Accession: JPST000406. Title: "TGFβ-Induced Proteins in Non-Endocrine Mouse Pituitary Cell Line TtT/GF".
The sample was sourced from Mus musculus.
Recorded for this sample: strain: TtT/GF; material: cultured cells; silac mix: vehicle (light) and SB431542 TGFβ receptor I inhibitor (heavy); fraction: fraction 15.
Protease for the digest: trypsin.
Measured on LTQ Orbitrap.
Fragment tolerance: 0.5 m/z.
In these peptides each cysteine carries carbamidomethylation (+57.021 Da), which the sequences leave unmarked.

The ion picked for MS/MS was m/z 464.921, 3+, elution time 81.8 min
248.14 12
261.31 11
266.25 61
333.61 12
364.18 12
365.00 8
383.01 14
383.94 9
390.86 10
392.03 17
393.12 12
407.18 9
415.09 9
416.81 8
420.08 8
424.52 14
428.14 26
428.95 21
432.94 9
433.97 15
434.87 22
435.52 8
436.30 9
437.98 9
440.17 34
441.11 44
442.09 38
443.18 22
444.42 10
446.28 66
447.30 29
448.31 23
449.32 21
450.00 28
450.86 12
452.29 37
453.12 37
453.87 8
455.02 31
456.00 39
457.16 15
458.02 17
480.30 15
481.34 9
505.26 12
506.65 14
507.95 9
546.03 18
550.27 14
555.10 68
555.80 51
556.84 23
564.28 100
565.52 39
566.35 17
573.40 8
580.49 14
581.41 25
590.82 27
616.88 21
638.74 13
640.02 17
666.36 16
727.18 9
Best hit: IMHFPTWVDLK(+6.02)
Probability: 0.98
Chemical formula: C61[13C]6H99N15O15S
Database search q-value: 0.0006
From protein: ATP-dependent RNA helicase DDX1 (Ddx1, Q91VR5)
Location: 422-432
Species: Mus musculus
Neutral mass: 1391.741 Da
Peak labels:
266.25,y2
432.94,y7^2
480.30,y4
564.28,b9^2
666.36,y5